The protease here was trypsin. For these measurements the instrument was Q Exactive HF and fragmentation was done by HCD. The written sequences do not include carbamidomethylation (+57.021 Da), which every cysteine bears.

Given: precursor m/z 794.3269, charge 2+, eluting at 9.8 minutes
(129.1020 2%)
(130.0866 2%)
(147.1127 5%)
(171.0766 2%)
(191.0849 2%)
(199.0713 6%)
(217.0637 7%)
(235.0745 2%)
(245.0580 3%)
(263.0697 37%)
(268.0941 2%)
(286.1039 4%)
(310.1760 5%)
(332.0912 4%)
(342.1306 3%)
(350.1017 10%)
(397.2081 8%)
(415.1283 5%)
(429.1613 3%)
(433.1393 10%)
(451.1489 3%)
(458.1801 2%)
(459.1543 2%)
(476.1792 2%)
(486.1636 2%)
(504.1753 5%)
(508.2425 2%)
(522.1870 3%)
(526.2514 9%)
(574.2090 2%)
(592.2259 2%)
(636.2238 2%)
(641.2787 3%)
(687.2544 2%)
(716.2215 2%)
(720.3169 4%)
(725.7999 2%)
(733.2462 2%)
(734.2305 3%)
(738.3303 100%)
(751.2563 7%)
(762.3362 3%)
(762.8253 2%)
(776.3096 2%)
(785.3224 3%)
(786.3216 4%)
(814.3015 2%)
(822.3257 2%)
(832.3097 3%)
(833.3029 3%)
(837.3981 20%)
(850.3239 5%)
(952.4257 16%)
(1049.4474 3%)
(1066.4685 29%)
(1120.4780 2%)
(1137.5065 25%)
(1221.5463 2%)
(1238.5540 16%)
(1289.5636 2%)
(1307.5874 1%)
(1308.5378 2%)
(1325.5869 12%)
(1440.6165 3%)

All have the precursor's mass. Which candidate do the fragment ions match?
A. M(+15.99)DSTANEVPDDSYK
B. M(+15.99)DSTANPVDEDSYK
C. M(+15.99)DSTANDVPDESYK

Option: C; peptide: M(+15.99)DSTANDVPDESYK. Count the b and y ions that match: 14 for A, 15 for B and 20 for C.

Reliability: 0.99
Assignments:
129.10,y1-H2O
130.09,y1-NH3
147.11,y1
199.07,b2-CH4SO
235.07,a2
245.06,b2-H2O
263.07,b2
286.10,b3-CH4SO
310.18,y2
332.09,b3-H2O
342.13,internal-PDE
350.10,b3
397.21,y3
429.16,internal-PDES
433.14,b4-H2O
451.15,b4
504.18,b5-H2O
508.24,y4-H2O
522.19,b5
526.25,y4
592.23,internal-PDESY
636.22,b6
641.28,y5
687.25,b7-CH4SO
720.32,y6-H2O
733.25,b7-H2O
734.23,b7-NH3
738.33,y6
751.26,b7
785.32,p-H2O^2+
786.32,b8-CH4SO
822.33,a8
832.31,b8-H2O
833.30,b8-NH3
837.40,y7
850.32,b8
952.43,y8
1049.45,y9-NH3
1066.47,y9
1120.48,y10-NH3
1137.51,y10
1238.55,y11
1325.59,y12
1440.62,y13